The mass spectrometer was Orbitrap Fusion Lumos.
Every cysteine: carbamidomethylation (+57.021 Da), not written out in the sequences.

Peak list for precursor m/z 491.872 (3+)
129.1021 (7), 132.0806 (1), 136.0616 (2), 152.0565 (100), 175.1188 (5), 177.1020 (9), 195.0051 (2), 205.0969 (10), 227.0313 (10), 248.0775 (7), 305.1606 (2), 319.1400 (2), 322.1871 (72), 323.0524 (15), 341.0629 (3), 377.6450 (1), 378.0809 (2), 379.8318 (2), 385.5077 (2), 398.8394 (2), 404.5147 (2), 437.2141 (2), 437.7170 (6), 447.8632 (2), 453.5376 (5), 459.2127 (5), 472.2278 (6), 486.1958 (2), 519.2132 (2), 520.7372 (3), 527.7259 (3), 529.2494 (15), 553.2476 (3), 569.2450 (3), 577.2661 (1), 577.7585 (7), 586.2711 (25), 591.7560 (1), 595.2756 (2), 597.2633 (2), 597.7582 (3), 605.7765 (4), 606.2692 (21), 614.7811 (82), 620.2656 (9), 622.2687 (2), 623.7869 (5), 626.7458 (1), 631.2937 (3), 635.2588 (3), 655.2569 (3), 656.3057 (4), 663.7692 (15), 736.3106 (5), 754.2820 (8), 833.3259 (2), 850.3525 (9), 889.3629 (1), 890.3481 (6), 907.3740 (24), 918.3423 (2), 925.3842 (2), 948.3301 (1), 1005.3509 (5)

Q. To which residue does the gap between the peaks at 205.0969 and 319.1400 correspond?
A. The peaks are 114.0431 apart, matching asparagine (N) with residue mass 114.0429.

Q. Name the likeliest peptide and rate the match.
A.
  FGNNS[+79.9663]SRGHDFR: 0.95

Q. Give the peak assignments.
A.
614.7811	y11-H3PO4^2
322.1871	y2
586.2711	y10-H3PO4^2
529.2494	y9-H3PO4^2
663.7692	y11^2
205.0969	b2
177.1020	a2
437.7170	y7^2
472.2278	y8-H3PO4^2
459.2127	prec-H3PO4^3
175.1188	y1
655.2569	y11-NH3^2
635.2588	y10^2
631.2937	y5
527.7259	b10-H3PO4^2
305.1606	y2-NH3
437.2141	y3
319.1400	b3
486.1958	prec-NH3^3
626.7458	y10-NH3^2

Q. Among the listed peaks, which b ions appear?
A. b2 and b3.

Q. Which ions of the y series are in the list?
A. y1, y2, y3, y5, y7, y10 and y11.